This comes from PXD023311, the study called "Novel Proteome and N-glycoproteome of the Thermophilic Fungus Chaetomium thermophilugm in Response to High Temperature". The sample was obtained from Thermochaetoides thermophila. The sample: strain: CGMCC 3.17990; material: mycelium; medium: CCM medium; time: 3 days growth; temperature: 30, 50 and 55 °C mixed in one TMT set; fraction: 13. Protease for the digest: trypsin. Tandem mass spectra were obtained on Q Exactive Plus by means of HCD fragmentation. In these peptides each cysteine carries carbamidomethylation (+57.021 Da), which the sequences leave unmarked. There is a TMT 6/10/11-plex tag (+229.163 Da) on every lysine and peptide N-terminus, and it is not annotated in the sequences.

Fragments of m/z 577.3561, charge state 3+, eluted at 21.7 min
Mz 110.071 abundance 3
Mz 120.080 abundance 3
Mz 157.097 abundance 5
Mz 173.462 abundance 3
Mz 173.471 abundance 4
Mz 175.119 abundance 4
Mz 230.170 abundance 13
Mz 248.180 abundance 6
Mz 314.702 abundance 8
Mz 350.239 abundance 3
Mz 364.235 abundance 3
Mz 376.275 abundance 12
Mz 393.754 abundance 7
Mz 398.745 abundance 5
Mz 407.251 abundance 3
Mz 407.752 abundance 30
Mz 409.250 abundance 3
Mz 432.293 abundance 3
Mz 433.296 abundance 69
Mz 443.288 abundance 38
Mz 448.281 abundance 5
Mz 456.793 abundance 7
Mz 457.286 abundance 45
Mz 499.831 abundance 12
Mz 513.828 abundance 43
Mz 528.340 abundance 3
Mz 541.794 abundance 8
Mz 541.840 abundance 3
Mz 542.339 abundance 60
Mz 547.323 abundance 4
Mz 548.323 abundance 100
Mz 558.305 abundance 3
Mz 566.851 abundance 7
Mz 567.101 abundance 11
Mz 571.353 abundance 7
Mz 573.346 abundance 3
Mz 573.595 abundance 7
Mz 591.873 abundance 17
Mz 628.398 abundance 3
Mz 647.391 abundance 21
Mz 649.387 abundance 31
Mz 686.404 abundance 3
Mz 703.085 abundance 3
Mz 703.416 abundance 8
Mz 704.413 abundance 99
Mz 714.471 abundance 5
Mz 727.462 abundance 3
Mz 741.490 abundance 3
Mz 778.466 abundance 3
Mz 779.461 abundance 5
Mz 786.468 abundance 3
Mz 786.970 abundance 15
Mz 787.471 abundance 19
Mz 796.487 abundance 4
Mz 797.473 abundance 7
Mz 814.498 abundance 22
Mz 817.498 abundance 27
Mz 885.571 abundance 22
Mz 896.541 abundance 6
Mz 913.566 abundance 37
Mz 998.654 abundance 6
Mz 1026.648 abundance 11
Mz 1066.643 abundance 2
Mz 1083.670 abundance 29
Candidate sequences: {"RIEVSVLGVDGK": "secure"}
Molecular formula: C71[13C]8H138N18[15N]2O22 | Theoretical neutral mass: 1729.0504 Da | Share of listed intensity explained: 79% | Cleavages seen: 9 of 11 | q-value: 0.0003 | Protein's organism: Chaetomium thermophilum
What each peak is:
Mz 110.071 abundance 3 annotation none
Mz 120.080 abundance 3 annotation none
Mz 157.097 abundance 5 annotation int GV
Mz 173.462 abundance 3 annotation none
Mz 173.471 abundance 4 annotation none
Mz 175.119 abundance 4 annotation none
Mz 230.170 abundance 13 annotation tag ion
Mz 248.180 abundance 6 annotation none
Mz 314.702 abundance 8 annotation b3++
Mz 350.239 abundance 3 annotation none
Mz 364.235 abundance 3 annotation b4++
Mz 376.275 abundance 12 annotation y1
Mz 393.754 abundance 7 annotation none
Mz 398.745 abundance 5 annotation b5-H2O++
Mz 407.251 abundance 3 annotation none
Mz 407.752 abundance 30 annotation b5++
Mz 409.250 abundance 3 annotation y6++
Mz 432.293 abundance 3 annotation none
Mz 433.296 abundance 69 annotation y2
Mz 443.288 abundance 38 annotation none
Mz 448.281 abundance 5 annotation b6-H2O++
Mz 456.793 abundance 7 annotation none
Mz 457.286 abundance 45 annotation b6++
Mz 499.831 abundance 12 annotation none
Mz 513.828 abundance 43 annotation b7++
Mz 528.340 abundance 3 annotation none
Mz 541.794 abundance 8 annotation none
Mz 541.840 abundance 3 annotation none
Mz 542.339 abundance 60 annotation b8++
Mz 547.323 abundance 4 annotation none
Mz 548.323 abundance 100 annotation y3
Mz 558.305 abundance 3 annotation none
Mz 566.851 abundance 7 annotation none
Mz 567.101 abundance 11 annotation none
Mz 571.353 abundance 7 annotation precursor-H2O+++
Mz 573.346 abundance 3 annotation none
Mz 573.595 abundance 7 annotation none
Mz 591.873 abundance 17 annotation b9++
Mz 628.398 abundance 3 annotation b3
Mz 647.391 abundance 21 annotation y4
Mz 649.387 abundance 31 annotation b10++
Mz 686.404 abundance 3 annotation y5-H2O
Mz 703.085 abundance 3 annotation none
Mz 703.416 abundance 8 annotation none
Mz 704.413 abundance 99 annotation y5
Mz 714.471 abundance 5 annotation none
Mz 727.462 abundance 3 annotation b4
Mz 741.490 abundance 3 annotation none
Mz 778.466 abundance 3 annotation none
Mz 779.461 abundance 5 annotation none
Mz 786.468 abundance 3 annotation none
Mz 786.970 abundance 15 annotation none
Mz 787.471 abundance 19 annotation none
Mz 796.487 abundance 4 annotation b5-H2O
Mz 797.473 abundance 7 annotation b5-NH3
Mz 814.498 abundance 22 annotation b5
Mz 817.498 abundance 27 annotation y6
Mz 885.571 abundance 22 annotation a6
Mz 896.541 abundance 6 annotation b6-NH3
Mz 913.566 abundance 37 annotation b6
Mz 998.654 abundance 6 annotation a7
Mz 1026.648 abundance 11 annotation b7
Mz 1066.643 abundance 2 annotation b8-NH3
Mz 1083.670 abundance 29 annotation b8